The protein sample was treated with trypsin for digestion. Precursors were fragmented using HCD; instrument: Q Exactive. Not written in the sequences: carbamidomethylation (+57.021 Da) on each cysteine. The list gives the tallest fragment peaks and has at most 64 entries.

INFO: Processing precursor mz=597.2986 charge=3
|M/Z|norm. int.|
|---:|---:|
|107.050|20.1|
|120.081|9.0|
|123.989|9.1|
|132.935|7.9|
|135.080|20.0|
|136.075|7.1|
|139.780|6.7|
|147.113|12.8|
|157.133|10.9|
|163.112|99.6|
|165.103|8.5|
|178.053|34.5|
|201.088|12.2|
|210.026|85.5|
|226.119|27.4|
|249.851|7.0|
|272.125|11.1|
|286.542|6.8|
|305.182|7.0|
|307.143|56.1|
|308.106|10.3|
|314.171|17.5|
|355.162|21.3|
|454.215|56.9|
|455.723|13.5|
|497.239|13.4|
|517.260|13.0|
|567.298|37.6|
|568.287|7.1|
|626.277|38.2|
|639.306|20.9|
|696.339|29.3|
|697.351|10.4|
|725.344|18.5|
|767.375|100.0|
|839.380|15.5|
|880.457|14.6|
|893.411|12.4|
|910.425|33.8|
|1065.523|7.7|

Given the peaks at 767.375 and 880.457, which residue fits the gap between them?
Measured gap 113.082 versus residue mass 113.084: a match to leucine or isoleucine (L/I).

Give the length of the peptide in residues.
The peptide is 16 residues long.

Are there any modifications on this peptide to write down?
None.

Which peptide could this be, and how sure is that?
VGDPQEVNAIAELFCK
Estimated probability: 0.99

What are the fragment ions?
120.081 → imm F
147.113 → y1
201.088 → int AE
226.119 → int PQ
272.125 → b3
307.143 → y2
308.106 → int FC
314.171 → int IAE
355.162 → int PQE
454.215 → y3
497.239 → b5
567.298 → y4
626.277 → b6
639.306 → int PQEVNA
696.339 → y5
697.351 → a7
725.344 → b7
767.375 → y6
839.380 → b8
880.457 → y7
893.411 → b9-NH3
910.425 → b9

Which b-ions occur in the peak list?
b3, b5, b6, b7, b8 and b9.

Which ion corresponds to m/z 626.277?
At m/z 626.277 the ion is b6, which denotes the first 6 residues (VGDPQE), charge 1+.

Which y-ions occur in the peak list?
y1, y2, y3, y4, y5, y6 and y7.